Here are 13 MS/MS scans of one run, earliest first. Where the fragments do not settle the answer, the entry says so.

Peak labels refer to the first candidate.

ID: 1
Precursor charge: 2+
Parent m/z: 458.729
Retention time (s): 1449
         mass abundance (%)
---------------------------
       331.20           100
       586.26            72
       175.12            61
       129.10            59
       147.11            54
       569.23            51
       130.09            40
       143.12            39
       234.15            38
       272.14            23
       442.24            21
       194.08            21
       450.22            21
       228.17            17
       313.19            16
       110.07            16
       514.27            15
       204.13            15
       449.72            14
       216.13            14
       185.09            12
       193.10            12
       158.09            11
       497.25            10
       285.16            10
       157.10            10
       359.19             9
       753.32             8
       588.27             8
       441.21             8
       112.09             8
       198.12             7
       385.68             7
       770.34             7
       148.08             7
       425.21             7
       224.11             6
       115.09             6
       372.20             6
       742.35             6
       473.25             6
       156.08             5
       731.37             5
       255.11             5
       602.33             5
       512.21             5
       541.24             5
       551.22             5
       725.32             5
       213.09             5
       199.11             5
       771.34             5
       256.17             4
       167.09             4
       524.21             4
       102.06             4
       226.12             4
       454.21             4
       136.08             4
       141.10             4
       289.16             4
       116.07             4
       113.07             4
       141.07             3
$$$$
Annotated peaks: nothing assigned
Candidate: unknown
Measured neutral mass: 915.443 Da

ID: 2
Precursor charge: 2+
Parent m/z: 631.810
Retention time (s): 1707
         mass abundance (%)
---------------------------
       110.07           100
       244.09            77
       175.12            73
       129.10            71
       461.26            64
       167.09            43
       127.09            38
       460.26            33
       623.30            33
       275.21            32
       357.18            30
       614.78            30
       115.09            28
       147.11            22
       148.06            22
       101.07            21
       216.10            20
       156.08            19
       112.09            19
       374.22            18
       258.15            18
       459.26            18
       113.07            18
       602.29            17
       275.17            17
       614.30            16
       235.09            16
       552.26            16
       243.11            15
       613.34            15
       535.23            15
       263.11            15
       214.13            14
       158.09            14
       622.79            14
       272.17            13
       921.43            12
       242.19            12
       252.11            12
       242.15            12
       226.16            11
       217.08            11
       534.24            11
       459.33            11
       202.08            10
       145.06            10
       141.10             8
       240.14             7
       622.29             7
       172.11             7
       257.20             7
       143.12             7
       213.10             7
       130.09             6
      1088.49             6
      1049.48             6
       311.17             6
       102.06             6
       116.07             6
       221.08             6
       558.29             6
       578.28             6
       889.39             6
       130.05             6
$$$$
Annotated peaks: y1 (175.12); y3 (374.22); y8 (921.43); y9 (1049.48); b1 (214.13); b5 (623.30); b7 (889.39); b9 (1088.49); y1-NH3 (158.09); immonium Q (101.07); immonium E (102.06); immonium H (110.07); immonium R-NH3 (112.09)
Candidate: [+57.0215]-RQGSHHEQAR
Probability: 75%
Close rivals: something else 25%
Measured neutral mass: 1261.605 Da

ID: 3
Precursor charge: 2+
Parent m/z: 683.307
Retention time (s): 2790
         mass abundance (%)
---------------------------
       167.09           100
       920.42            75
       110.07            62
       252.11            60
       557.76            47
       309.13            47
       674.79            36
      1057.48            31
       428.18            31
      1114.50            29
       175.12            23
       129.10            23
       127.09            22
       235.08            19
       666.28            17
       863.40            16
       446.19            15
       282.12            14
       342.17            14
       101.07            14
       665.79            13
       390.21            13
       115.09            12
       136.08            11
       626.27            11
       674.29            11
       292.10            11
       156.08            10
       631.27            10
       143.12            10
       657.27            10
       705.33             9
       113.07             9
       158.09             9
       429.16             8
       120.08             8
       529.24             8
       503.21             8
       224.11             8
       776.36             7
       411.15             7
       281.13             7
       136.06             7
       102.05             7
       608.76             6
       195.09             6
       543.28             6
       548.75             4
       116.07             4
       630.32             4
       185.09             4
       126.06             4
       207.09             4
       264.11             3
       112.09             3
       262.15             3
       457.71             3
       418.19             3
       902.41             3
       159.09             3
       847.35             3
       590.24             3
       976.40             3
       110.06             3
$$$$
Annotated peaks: y1 (175.12); y2 (262.15); y3 (390.21); y5 (705.33); y6 (776.36); y7 (863.40); y8 (920.42); y9 (1114.50); y9++ (557.76); y10++ (626.27); b2 (252.11); b3 (446.19); b4 (503.21); b5 (590.24); b7 (847.35); b8 (976.40); y1-NH3 (158.09); y8-H2O (902.41); y9-H2O++ (548.75); b2-NH3 (235.08); b3-H2O (428.18); b3-NH3 (429.16); a2 (224.11); a3 (418.19); prec-H2O++ (674.29); prec-NH3++ (674.79); immonium Q (101.07); immonium E (102.05); immonium H (110.07); immonium R-NH3 (112.09); immonium W (159.09)
Candidate: NHH[+57.0215]GSAWEQSR
Probability: 45%
Close rivals: NH[+57.0215]HGSAWEQSR 30%; something else 25%
Measured neutral mass: 1364.599 Da

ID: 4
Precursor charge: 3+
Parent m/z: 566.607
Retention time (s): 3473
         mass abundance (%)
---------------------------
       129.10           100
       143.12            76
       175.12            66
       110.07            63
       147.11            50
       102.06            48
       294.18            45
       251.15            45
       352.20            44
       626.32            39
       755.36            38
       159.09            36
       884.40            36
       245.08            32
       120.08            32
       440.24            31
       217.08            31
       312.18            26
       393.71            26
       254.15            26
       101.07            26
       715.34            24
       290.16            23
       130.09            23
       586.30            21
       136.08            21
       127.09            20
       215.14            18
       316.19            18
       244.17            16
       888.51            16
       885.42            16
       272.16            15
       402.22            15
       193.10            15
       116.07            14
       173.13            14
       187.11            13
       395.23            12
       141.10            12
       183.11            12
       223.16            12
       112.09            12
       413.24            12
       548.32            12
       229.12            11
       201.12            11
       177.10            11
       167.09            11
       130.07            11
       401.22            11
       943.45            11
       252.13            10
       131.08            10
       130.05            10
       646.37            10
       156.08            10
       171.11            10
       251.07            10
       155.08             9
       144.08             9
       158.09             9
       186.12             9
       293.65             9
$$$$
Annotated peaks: y1 (175.12); y2 (312.18); y3 (440.24); y4 (626.32); y5 (755.36); y6 (884.40); b4 (586.30); b4++ (293.65); b5 (715.34); b7 (943.45); y1-NH3 (158.09); immonium Q (101.07); immonium E (102.06); immonium H (110.07); immonium R-NH3 (112.09); immonium W (159.09)
Candidate: [+57.0215]-RKEDEVEEWQHR
Probability: 25%
Close rivals: RKE[+57.0215]DEVEEWQHR 25%; RKED[+57.0215]EVEEWQHR 10%; RK[+57.0215]EDEVEEWQHR 5%; something else 35%
Measured neutral mass: 1696.799 Da

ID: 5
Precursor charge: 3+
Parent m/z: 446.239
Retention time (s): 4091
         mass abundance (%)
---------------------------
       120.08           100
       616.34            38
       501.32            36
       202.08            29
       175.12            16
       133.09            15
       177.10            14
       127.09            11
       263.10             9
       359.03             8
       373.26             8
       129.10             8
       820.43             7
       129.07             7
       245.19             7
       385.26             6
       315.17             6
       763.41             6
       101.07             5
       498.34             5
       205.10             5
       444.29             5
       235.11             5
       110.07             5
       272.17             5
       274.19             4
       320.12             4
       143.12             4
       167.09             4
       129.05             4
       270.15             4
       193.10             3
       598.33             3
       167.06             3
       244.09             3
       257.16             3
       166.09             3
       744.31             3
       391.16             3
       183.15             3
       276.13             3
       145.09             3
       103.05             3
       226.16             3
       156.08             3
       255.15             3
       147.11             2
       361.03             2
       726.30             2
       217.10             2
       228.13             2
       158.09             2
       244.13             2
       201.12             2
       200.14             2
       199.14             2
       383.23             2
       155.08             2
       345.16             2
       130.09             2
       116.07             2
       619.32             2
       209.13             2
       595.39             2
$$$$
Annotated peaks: y1 (175.12); y2 (274.19); y3 (373.26); y4 (444.29); y5 (501.32); y6 (616.34); y7 (763.41); y8 (820.43); y1-NH3 (158.09); y2-NH3 (257.16); y6-H2O (598.33); internal AG-CO (101.07); internal AG (129.07); internal GF-CO (177.10); internal VV (199.14); internal KA (200.14); internal GF (205.10); internal GAV (228.13); internal FD-CO (235.11); internal DGA (244.09); internal FD (263.10); internal AGF (276.13); internal GFD (320.12); internal AGFD (391.16); immonium F (120.08)
Candidate: C[+57.0215]RKAGFDGAVVR isolated at M+1
Probability: 99%
Modifications: carbamidomethylation on C1; Formula: C56H94N20O16S; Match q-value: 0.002; Protein's organism: Homo sapiens; Measured neutral mass: 1335.695 Da (M+1 peak)

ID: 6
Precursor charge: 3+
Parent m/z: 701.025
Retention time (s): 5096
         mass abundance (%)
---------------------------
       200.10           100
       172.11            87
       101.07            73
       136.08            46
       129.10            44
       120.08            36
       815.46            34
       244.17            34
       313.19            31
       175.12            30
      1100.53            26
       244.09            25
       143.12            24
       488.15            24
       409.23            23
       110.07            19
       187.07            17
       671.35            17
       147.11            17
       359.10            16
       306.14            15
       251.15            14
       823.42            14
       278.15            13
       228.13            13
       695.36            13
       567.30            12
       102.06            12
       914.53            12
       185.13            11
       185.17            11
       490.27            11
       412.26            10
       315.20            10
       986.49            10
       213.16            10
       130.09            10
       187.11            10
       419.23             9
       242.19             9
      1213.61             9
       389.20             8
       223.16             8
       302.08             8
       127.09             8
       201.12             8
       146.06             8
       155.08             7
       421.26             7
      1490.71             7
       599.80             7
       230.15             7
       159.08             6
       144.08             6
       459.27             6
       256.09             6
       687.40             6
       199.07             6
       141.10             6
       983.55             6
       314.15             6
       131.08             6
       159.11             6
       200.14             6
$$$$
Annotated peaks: y1 (175.12); y3 (409.23); y5 (567.30); y6 (695.36); y7 (823.42); y9 (1100.53); y10 (1213.61); y12 (1490.71); b2 (200.10); b3 (313.19); b4 (412.26); a1 (101.07); a2 (172.11); internal GT-CO (131.08); internal GT (159.08); internal AL (185.13); internal LV-CO (185.17); internal IN-CO (200.14); internal LV (213.16); internal IN (228.13); internal AQN (314.15); immonium H (110.07); immonium Y (136.08)
Candidate: [+57.0215]-AALVAQNYINYQQGTPHR
Probability: 70%
Close rivals: something else 30%
Measured neutral mass: 2100.053 Da

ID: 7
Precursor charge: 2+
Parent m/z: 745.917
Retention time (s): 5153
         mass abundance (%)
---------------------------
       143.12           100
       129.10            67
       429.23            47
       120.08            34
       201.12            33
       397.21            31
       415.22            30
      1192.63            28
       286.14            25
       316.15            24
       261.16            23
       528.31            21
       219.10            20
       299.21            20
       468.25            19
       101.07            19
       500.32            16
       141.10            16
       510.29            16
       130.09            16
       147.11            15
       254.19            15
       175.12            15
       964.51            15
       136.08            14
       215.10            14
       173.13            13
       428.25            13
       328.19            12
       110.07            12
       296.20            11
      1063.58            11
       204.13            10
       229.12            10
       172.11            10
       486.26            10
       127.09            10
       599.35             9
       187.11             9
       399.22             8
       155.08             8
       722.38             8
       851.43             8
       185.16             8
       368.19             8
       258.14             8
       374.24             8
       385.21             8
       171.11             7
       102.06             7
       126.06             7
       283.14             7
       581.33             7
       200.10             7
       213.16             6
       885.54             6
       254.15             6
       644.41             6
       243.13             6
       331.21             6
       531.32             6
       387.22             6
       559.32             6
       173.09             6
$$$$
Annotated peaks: y1 (147.11); y2 (204.13); y3 (261.16); y4 (374.24); y6 (559.32); y8 (851.43); y9 (964.51); y10 (1063.58); y11 (1192.63); b1 (171.11); b2 (299.21); b3 (428.25); y1-H2O (129.10); y1-NH3 (130.09); y2-NH3 (187.11); b4-NH3 (510.29); a1 (143.12); immonium E (102.06); immonium Y (136.08)
Candidate: [+57.0215]-LKEVLEYNAIGGK
Probability: 90%
Modifications: carbamidomethylation on the N-terminus; Formula: C67H111N17O21; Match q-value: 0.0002; Protein's organism: Homo sapiens; Measured neutral mass: 1489.819 Da

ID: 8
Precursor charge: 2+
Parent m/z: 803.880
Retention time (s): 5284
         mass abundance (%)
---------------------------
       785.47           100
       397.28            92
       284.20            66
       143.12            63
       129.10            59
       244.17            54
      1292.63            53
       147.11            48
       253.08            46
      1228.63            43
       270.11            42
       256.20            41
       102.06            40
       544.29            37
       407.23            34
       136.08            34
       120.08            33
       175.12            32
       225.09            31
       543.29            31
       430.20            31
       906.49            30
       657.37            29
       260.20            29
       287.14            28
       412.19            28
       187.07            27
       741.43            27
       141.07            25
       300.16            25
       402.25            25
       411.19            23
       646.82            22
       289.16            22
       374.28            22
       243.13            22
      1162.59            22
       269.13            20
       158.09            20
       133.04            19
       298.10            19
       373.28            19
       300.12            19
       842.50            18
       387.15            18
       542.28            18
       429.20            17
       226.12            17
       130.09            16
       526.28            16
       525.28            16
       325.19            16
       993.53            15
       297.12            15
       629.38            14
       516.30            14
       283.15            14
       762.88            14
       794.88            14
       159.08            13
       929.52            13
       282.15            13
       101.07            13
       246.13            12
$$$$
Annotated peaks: y1 (175.12); y2 (289.16); y3 (402.25); y7 (906.49); y8 (993.53); y11 (1292.63); y11++ (646.82); b3 (412.19); y1-NH3 (158.09); y8-CH4SO (929.52); y11-CH4SO (1228.63); b2-H2O (297.12); b2-NH3 (298.10); a1 (101.07); a2 (287.14); prec-H2O++ (794.88); immonium F (120.08)
Candidate: QE[+57.0215]PSDSPM[+15.9949]FIINR
Probability: 40%
Close rivals: [+57.0215]-QEPSDSPM[+15.9949]FIINR 30%; something else 30%
Measured neutral mass: 1605.745 Da

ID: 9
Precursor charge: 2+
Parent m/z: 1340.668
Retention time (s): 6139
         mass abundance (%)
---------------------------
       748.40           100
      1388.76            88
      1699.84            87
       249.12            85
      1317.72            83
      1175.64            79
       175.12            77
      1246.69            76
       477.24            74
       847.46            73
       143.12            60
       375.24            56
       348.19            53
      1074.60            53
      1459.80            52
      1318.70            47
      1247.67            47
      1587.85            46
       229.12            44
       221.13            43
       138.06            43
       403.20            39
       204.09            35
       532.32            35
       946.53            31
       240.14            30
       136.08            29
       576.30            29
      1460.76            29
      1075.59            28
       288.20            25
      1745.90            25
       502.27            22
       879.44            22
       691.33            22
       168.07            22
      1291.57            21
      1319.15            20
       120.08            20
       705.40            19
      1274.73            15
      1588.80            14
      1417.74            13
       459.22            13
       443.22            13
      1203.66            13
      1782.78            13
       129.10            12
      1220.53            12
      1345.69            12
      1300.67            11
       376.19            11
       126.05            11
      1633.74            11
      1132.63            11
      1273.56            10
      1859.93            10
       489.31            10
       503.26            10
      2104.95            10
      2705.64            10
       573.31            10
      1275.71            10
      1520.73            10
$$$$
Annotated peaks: y1 (175.12); y2 (288.20); y3 (375.24); b2 (249.12); b3 (348.19); b4 (477.24); b5 (576.30); b6 (691.33); b4-H2O (459.22); a2 (221.13); internal FVE (376.19); internal VEVD (443.22); immonium F (120.08)
Candidate: TFVEVDEN[+0.9840]GTQAAAATGAVVSERSLR isolated at M+1
Probability: 50%
Close rivals: TFVEVDENGTQ[+0.9840]AAAATGAVVSERSLR isolated at M+1 25%; TFVEVDENGTQAAAATGAVVSERSLR isolated at M+2 10%
Protein's organism: Homo sapiens; Measured neutral mass: 2679.321 Da (M+1 peak)

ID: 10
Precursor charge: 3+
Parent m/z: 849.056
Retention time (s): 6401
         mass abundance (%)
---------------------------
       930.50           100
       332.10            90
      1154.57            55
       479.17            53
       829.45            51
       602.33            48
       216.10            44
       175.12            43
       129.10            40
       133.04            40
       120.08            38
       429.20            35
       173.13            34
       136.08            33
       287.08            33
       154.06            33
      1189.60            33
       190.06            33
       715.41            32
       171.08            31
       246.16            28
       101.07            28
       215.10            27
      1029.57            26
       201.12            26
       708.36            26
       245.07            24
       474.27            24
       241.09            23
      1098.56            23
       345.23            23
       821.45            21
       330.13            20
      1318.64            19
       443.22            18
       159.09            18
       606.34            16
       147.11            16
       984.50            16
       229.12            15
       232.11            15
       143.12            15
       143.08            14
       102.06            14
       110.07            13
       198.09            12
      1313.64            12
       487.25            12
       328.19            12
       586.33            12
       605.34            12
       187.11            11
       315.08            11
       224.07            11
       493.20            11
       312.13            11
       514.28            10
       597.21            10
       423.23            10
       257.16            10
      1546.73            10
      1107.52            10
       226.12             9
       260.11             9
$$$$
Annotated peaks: y1 (175.12); y2 (246.16); y3 (345.23); y4 (474.27); y5 (602.33); y6 (715.41); y7 (829.45); y8 (930.50); y9 (1029.57); y10 (1189.60); y11 (1318.64); b2 (332.10); b3 (479.17); b2-NH3 (315.08); a1 (190.06); internal VT-CO (173.13); internal TN-H2O (198.09); internal VT (201.12); internal TN (216.10); internal C[+57.0215]V-CO (232.11); internal C[+57.0215]V (260.11); immonium Q (101.07); immonium E (102.06); immonium F (120.08); immonium C(cam) (133.04); immonium Y (136.08)
Candidate: [+57.0215]-C[+57.0215]NFYDNKDLEC[+57.0215]VTNLQEVAR
Probability: 75%
Close rivals: something else 25%
Measured neutral mass: 2544.146 Da

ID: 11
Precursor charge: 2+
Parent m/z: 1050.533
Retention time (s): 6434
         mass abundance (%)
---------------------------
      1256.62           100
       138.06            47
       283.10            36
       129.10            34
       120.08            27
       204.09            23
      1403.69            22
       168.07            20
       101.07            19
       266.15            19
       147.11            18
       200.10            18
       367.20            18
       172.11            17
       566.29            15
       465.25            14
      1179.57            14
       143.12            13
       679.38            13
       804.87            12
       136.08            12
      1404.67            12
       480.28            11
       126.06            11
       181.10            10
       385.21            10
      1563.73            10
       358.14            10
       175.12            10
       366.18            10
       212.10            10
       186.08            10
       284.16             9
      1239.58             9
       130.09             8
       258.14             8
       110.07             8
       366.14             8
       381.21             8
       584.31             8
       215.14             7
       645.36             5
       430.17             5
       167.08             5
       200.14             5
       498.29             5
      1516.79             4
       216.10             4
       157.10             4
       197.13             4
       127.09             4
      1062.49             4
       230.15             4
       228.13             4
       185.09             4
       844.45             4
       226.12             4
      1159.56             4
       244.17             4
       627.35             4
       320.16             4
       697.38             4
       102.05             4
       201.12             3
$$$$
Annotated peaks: y1 (147.11); y9 (1062.49); y10 (1159.56); y11 (1256.62); y12 (1403.69); y13 (1516.79); b6 (584.31); b7 (697.38); b8 (844.45); y1-H2O (129.10); y1-NH3 (130.09); y11-NH3 (1239.58); b4-H2O (366.18); b5-H2O (465.25); b6-H2O (566.29); b7-H2O (679.38); immonium Q (101.07); immonium E (102.05); immonium F (120.08)
Candidate: ANPTVTLFPPSSEE[+57.0215]LQANK
Probability: 20%
Close rivals: ANPTVTLFPPSSE[+57.0215]ELQANK 20%; something else 60%
Measured neutral mass: 2099.051 Da

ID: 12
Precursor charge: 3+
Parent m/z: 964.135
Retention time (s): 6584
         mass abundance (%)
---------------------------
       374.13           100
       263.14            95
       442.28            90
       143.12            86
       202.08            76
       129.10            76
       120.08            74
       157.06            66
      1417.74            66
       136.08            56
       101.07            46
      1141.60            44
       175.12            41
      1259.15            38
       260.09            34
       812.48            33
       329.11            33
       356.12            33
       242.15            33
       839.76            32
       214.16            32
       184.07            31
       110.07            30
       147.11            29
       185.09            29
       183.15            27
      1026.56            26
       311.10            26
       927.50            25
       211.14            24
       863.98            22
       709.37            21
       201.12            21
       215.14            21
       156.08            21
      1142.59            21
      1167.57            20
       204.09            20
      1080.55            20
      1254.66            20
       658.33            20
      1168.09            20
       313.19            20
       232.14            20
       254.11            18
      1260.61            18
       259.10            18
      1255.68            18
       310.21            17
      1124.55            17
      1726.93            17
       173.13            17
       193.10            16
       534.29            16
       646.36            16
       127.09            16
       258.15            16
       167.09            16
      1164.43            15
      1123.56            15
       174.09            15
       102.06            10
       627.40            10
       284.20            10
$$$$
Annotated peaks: y1 (175.12); y2 (232.14); y4 (442.28); y6 (627.40); y8 (812.48); y9 (927.50); y10 (1026.56); y11 (1141.60); y12 (1254.66); y13 (1417.74); y13++ (709.37); y16 (1726.93); y16++ (863.98); y22++ (1123.56); y25++ (1259.15); b2 (202.08); b3 (259.10); b4 (374.13); b13 (1164.43); y11-NH3 (1124.55); b2-H2O (184.07); b4-H2O (356.12); a2 (174.09); internal PL-CO (183.15); internal PS (185.09); internal PL (211.14); internal SGD (260.09); internal VY (263.14); internal PLV (310.21); immonium Y (136.08)
Candidate: [+57.0215]-GSGDPSSSSSSGNPLVYLDVDANGKPLGR
Probability: 75%
Close rivals: something else 25%
Measured neutral mass: 2889.383 Da

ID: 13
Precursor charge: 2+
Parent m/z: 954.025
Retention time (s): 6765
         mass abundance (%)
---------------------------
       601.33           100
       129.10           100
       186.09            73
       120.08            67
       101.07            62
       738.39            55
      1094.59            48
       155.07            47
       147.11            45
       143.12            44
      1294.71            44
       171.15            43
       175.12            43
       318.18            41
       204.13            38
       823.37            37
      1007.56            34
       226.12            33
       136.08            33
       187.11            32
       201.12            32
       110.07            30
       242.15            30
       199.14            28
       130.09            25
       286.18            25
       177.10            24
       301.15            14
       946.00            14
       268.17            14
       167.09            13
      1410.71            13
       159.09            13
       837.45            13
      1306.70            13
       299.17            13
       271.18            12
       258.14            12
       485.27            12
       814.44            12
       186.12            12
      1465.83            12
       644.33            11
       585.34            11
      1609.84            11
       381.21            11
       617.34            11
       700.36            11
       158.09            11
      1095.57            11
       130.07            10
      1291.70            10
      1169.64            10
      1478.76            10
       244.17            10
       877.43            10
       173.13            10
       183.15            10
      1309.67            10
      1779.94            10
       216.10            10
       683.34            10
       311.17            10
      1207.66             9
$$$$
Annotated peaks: y1 (175.12); y5 (601.33); y6 (738.39); y7 (837.45); y9 (1007.56); y10 (1094.59); y11 (1207.66); y12 (1294.71); b2 (186.09); b3 (299.17); b8 (700.36); b13 (1169.64); b14 (1306.70); b17-H2O++ (814.44); a1 (101.07); a2 (158.09); a3 (271.18); internal LGS (258.14); immonium H (110.07)
Candidate: [+57.0215]-AGLGSGLSLSGLVHPELSR
Probability: 30%
Close rivals: something else 70%
Measured neutral mass: 1906.035 Da

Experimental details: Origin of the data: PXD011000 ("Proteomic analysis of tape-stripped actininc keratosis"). Material from Homo sapiens was analysed. Sample conditions: material: skin stratum corneum (tape strip); clinical group: actinic keratosis lesion. The peptides result from digestion with trypsin. Recorded with HCD fragmentation (instrument: Q Exactive).